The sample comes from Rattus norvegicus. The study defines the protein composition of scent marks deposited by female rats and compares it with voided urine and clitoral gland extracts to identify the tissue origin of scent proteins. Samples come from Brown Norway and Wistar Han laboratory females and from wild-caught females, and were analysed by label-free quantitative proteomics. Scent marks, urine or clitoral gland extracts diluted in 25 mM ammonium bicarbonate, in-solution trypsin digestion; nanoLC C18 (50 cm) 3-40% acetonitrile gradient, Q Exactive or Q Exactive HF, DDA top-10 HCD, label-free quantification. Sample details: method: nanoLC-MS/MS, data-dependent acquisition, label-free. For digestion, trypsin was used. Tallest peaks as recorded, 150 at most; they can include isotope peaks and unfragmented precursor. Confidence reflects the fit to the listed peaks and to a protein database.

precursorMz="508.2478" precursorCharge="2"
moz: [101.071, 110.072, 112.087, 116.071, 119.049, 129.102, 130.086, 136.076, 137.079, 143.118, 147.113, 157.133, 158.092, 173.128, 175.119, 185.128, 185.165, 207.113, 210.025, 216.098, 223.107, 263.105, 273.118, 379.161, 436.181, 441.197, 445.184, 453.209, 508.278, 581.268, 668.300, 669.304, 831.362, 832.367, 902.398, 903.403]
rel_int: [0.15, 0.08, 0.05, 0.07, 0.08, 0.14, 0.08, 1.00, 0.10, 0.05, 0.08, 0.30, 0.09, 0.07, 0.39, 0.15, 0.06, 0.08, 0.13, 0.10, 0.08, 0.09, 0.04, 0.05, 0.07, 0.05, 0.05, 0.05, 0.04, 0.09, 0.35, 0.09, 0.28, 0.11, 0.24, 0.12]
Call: IAYSQYDR
Confidence in the match: 99%
Not ruled out: none close
Chemical formula: C45H66N12O15
Calculated mass: 1014.4771 Da
Error: +3.9 ppm
Explained intensity: 76%
Protein match: Protein-glutamine gamma-glutamyltransferase E (Tgm3, D4A5U3)
Organism: Rattus norvegicus
Peaks accounted for: immonium Q 101.07 | immonium R-NH3 112.09 | immonium Y 136.08 | immonium Y 13C 137.08 | a2 157.13 | y1-NH3 158.09 | y1 175.12 | b2 185.13 | SQ internal 216.10 | y2-NH3 273.12 | YSQ internal 379.16 | y3-NH3 436.18 | y3 453.21 | y4 581.27 | y5 668.30 | y5 13C 669.30 | y6 831.36 | y6 13C 832.37 | y7 902.40 | y7 13C 903.40